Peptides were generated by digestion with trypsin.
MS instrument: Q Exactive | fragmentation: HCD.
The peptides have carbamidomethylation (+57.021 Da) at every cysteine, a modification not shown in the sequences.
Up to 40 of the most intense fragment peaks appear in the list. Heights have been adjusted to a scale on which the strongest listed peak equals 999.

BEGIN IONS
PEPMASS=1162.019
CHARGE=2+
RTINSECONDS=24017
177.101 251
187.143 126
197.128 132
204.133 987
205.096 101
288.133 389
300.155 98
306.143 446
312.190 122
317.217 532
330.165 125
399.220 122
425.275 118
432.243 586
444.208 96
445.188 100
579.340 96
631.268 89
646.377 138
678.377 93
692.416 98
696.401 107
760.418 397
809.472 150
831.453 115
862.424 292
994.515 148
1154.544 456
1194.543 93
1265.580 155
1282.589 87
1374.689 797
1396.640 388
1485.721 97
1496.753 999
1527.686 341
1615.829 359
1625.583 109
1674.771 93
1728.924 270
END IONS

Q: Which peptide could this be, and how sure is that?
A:
1. GFTLDDFMNQCYANTLDIGK [secure, 99%]

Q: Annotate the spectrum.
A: 204.133 y2 | 432.243 y4 | 317.217 y3 | 1154.544 y10 | 306.143 b3 | 760.418 y7 | 288.133 b3-H2O | 1396.640 y12 | 1527.686 y13 | 177.101 a2 | 1265.580 y11-NH3 | 994.515 y9 | 646.377 y6 | 330.165 internal-TLD | 399.220 internal-LDIG | 831.453 y8 | 205.096 b2 | 445.188 internal-TLDD | 444.208 internal-NTLD | 631.268 b6-H2O

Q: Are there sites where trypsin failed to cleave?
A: Missed sites: 0.

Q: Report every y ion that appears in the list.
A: y2, y3, y4, y6, y7, y8, y9, y10, y12 and y13.